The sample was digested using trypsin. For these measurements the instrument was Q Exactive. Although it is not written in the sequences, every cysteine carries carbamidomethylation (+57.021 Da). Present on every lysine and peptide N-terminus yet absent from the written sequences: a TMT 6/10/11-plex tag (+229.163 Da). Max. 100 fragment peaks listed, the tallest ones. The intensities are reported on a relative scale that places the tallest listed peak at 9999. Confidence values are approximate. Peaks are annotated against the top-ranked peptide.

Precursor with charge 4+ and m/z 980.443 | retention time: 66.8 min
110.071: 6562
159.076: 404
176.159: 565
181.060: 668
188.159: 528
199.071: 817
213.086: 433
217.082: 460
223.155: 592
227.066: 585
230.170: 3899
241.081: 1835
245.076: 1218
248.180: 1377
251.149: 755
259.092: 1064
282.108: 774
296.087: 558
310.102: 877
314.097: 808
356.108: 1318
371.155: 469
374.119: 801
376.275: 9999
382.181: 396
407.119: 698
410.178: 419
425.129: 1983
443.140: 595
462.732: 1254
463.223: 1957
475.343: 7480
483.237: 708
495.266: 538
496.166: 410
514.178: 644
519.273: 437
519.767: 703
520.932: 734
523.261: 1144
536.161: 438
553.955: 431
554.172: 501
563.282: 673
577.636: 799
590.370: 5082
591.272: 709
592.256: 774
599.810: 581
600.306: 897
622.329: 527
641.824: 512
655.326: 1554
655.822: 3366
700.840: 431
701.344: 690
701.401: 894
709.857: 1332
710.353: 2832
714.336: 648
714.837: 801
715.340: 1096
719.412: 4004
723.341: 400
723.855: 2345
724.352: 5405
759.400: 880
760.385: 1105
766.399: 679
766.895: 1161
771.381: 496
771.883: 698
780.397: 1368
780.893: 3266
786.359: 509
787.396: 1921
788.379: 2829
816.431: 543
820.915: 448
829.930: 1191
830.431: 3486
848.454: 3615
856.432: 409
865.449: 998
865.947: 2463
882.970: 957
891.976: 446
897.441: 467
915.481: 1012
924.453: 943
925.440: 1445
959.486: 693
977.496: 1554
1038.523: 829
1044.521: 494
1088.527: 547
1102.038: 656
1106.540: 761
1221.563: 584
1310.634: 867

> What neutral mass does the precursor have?
3917.743 Da, obtained as 4 × (m/z − 1.00728).

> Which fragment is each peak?
y1 +K (376.275) | y2 +V (475.343) | y3 +D (590.370) | y4 +E (719.412) | y5 +E (848.454) | y6 +E (977.496) | y7 +E (1106.540) | y8 +D (1221.563) | b4 (591.272) | b6 +PV (787.396) | b7 +H (924.453) | b7^2 (462.732) | b8^2 +I (519.273) | b11^2 +SGQ (655.326) | b12^2 +H (723.855) | b13^2 +L (780.397) | b14^2 +V (829.930) | b15^2 +A (865.449) | y4-18 (701.401) | y6-18 (959.486) | y7-18 (1088.527) | b12-17^2 (715.340) | b13-17^2 (771.883) | a4 (563.282) | a6 (759.400) | internal ED-28 (217.082) | internal HI-28 (223.155) | internal ED-18 (227.066) | internal EE-18 (241.081) | internal ED (245.076) | internal HI (251.149) | internal EE (259.092) | internal EED-18 (356.108) | internal EED (374.119) | internal SGQH (410.178) | imm H (110.071) | cleaved tag (230.170)

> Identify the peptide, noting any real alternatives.
CGSGPVHISGQHLVAVEEDAES[+79.9663]EDEEEEDVK, probability 99%

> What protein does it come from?
Nucleophosmin (NPM1, P06748), residues 104 to 134.

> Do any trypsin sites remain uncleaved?
Count: 0.

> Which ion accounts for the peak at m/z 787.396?
m/z 787.396 is b6: the first 6 residues (CGSGPV), charge 1+.